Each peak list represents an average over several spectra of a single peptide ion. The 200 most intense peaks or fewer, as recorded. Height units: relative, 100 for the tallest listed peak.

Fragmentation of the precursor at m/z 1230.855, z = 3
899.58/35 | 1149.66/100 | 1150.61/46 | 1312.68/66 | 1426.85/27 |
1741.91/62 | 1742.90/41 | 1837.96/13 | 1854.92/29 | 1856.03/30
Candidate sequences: {"NYS(+79.97)NNNHNNNNDNNILSNDLYSYFNNYLTK": "40%", "NY(+79.97)SNNNHNNNNDNNILSNDLYSYFNNYLTK": "15%"}
The fragments leave the site open.
Annotated peaks (first sequence):
899.58	y7
1149.66	y9
1150.61	y9 isotope
1312.68	y10
1741.91	y14
1742.90	y14 isotope
1837.96	y15-17
1854.92	y15
1856.03	y15 isotope

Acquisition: Sample: Plasmodium falciparum. Peptides were fragmented with CID. Fragment m/z values are accurate only to about 0.5.